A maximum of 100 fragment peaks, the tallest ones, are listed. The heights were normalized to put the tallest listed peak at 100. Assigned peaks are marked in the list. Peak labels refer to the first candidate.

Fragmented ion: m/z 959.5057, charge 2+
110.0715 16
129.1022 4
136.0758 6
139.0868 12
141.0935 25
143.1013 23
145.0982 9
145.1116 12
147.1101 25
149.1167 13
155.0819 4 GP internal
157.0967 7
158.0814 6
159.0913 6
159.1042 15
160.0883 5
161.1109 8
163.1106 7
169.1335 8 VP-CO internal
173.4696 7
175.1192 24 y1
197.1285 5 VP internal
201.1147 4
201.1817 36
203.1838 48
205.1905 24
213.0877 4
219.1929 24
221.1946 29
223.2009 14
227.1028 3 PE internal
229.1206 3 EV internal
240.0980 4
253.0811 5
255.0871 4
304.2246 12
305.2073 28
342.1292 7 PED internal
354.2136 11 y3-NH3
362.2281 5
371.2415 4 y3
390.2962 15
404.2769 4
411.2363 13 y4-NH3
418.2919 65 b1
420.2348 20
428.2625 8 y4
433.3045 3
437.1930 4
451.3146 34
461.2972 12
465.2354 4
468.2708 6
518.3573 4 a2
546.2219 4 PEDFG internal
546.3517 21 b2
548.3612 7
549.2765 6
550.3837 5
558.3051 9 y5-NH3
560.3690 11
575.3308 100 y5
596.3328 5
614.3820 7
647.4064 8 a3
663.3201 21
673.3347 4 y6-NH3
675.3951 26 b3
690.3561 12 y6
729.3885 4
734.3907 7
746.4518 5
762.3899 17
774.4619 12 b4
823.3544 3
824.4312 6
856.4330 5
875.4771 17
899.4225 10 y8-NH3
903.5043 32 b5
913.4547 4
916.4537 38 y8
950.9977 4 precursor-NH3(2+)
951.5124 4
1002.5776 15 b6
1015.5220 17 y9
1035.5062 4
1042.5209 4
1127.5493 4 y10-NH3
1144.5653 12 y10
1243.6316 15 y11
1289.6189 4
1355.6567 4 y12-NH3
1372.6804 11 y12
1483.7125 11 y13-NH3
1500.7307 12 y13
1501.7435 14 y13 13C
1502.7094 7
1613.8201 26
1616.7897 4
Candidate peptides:
#1 [iTRAQ8plex]-LQEVEVPEDFGPVR (confident)
Modified residues: an iTRAQ 8-plex tag on the N-terminus
Chemical formula: C79[13C]7H136N21[15N]O27
Theoretical neutral mass: 1917.0150 Da
Bond coverage: 11 of 13
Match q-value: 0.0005
Precursor neutral mass: 1916.997 Da

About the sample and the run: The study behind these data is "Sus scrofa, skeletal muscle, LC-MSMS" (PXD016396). Organism(s): Sus scrofa domesticus. Experimental condition: run type: fraction series; strain: Duroc x Landrace x Large White crossbred; material: longissimus dorsi skeletal muscle; multiplexed diets: control (1.31% lysine), lysine deficiency (0.83% lysine), lysine rescue, pooled reference; fraction: 10. Cleavage enzyme: trypsin. The peptide ions were fragmented by HCD; the mass spectrometer was Orbitrap Fusion.